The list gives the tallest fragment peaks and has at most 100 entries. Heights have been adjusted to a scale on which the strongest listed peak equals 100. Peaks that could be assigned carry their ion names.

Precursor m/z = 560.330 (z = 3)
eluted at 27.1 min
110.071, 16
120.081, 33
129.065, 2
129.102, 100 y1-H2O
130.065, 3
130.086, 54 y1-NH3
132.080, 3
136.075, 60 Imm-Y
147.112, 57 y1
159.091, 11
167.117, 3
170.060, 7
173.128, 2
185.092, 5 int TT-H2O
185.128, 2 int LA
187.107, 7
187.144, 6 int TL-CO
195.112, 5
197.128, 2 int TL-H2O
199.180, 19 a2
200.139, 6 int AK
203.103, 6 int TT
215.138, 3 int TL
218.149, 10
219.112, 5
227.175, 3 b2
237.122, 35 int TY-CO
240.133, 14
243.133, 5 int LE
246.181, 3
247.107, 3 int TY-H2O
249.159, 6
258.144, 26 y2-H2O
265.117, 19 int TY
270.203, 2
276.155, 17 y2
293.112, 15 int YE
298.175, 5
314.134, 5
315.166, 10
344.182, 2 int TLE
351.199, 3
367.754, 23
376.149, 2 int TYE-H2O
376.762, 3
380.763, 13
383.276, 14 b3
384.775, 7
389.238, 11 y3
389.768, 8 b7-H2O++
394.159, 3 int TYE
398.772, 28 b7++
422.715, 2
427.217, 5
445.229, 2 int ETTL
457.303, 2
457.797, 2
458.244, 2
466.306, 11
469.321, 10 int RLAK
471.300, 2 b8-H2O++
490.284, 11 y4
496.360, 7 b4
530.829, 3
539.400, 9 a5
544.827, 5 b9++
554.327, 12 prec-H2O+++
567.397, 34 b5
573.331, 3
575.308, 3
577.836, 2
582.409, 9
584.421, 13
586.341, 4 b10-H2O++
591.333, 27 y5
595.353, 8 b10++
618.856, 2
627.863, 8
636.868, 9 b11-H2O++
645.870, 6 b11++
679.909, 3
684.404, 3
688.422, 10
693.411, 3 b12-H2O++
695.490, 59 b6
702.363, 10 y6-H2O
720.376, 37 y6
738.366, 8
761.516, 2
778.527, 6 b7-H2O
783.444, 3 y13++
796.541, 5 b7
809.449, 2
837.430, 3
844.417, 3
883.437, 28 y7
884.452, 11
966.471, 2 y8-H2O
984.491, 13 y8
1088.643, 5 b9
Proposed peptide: LLRLAKTYETTLEK
How sure: high
Mods: none
Formula: C76H131N19O23
Intensity explained: 73%
Protein match: Albumin (ALB, P02768)
Location: 370-383
Protein's organism: Homo sapiens
Neutral mass: 1677.968 Da

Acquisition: The biological material was derived from Homo sapiens. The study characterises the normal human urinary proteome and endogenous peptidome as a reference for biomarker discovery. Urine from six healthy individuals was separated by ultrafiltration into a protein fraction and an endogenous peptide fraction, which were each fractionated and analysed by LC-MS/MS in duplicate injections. Experimental condition: material: urine; clinical group: healthy; extract: protein fraction (ultrafiltration retentate, digested); fraction: fraction 7-9; method: LC-MS/MS, Q Exactive. How were the ions fragmented? By HCD.